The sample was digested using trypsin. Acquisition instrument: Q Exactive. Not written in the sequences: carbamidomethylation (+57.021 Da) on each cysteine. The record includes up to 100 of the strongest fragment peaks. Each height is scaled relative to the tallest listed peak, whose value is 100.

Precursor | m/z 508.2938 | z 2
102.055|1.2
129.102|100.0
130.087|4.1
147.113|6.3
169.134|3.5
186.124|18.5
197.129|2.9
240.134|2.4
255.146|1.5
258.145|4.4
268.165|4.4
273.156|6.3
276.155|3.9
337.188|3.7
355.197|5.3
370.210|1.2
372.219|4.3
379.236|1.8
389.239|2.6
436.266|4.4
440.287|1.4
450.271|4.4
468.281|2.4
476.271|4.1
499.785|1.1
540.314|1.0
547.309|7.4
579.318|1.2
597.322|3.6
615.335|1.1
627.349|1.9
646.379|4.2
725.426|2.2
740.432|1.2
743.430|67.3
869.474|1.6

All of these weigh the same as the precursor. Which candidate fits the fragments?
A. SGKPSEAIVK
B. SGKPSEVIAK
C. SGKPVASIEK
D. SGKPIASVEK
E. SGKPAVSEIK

SGKPVASIEK (C).

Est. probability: 99%
Fragment annotation: 102.055 -> imm. E; 129.102 -> y1-H2O+; 130.087 -> y1-NH3+; 147.113 -> y1+; 169.134 -> internal PV-CO; 186.124 -> internal GK; 197.129 -> internal PV; 255.146 -> b3-H2O+; 258.145 -> y2-H2O+; 268.165 -> internal PVA; 273.156 -> b3+; 276.155 -> y2+; 355.197 -> internal PVAS; 370.210 -> b4+; 372.219 -> y7++; 389.239 -> y3+; 436.266 -> y8++; 468.281 -> internal PVASI; 476.271 -> y4+; 499.785 -> p-NH3++; 540.314 -> b6+; 547.309 -> y5+; 597.322 -> internal PVASIE; 627.349 -> b7+; 646.379 -> y6+; 725.426 -> y7-H2O+; 740.432 -> b8+; 743.430 -> y7+; 869.474 -> b9+